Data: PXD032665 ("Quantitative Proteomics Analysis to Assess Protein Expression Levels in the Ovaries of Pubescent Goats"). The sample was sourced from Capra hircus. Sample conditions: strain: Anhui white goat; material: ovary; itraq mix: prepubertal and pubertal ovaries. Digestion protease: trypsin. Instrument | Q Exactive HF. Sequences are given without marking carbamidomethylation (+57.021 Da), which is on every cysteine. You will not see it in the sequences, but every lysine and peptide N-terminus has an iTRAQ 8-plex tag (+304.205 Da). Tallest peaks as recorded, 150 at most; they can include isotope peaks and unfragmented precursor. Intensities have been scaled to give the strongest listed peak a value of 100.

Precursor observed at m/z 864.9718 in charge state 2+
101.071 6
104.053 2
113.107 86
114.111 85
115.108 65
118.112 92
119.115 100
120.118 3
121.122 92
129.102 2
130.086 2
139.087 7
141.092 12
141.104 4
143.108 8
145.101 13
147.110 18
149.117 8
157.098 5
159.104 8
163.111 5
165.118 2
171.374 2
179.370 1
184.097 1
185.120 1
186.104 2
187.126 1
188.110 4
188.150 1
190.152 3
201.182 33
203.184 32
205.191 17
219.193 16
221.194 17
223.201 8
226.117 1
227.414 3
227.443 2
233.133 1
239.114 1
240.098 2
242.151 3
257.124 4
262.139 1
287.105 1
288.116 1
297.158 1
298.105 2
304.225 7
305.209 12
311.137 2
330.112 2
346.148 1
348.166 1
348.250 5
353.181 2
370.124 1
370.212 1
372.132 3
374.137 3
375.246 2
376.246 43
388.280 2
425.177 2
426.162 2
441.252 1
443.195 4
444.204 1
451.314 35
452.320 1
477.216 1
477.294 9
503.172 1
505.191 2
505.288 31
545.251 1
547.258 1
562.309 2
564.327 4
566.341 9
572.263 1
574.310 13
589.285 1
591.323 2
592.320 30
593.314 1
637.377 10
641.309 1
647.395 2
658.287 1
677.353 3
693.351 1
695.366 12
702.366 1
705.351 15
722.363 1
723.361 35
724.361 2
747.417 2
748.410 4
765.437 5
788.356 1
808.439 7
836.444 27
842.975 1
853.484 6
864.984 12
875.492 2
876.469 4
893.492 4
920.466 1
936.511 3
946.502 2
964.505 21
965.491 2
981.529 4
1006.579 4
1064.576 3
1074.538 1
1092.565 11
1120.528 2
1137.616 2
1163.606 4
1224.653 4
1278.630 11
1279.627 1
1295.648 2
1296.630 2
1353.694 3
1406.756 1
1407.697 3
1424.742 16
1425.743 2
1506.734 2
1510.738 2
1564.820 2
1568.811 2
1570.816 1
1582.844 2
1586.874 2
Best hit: AESMLQQADK (confident)
Modifications: only the fixed ones
Molecular formula: C59[13C]14H125N19[15N]2O24S
Monoisotopic mass: 1727.9337 Da
Precursor mass error: -2.7 ppm
Bonds covered: 9 of 9
Species: Capra hircus
Order not fixed by the main ion series: none
Identified fragments: 101.071 (immonium Q), 104.053 (immonium M), 113.107 (reporter ion), 114.111 (reporter ion), 115.108 (reporter ion), 118.112 (reporter ion), 119.115 (reporter ion), 120.118 (reporter ion), 121.122 (reporter ion), 242.151 (internal-LQ), 257.124 (internal-QQ), 305.209 (intact tag), 348.250 (a1), 376.246 (b1), 451.314 (y1), 452.320 (y1 13C), 477.294 (a2), 505.288 (b2), 564.327 (a3), 566.341 (y2), 574.310 (b3-H2O), 592.320 (b3), 637.377 (y3), 677.353 (y9^2), 695.366 (a4), 705.351 (b4-H2O), 723.361 (b4), 724.361 (b4 13C), 747.417 (y4-H2O), 748.410 (y4-NH3), 765.437 (y4), 836.444 (b5), 875.492 (y5-H2O), 876.469 (y5-NH3), 893.492 (y5), 936.511 (a6), 946.502 (b6-H2O), 964.505 (b6), 1006.579 (y6), 1074.538 (b7-H2O), 1092.565 (b7), 1137.616 (y7), 1163.606 (b8), 1224.653 (y8), 1278.630 (b9), 1279.627 (b9 13C), 1353.694 (y9)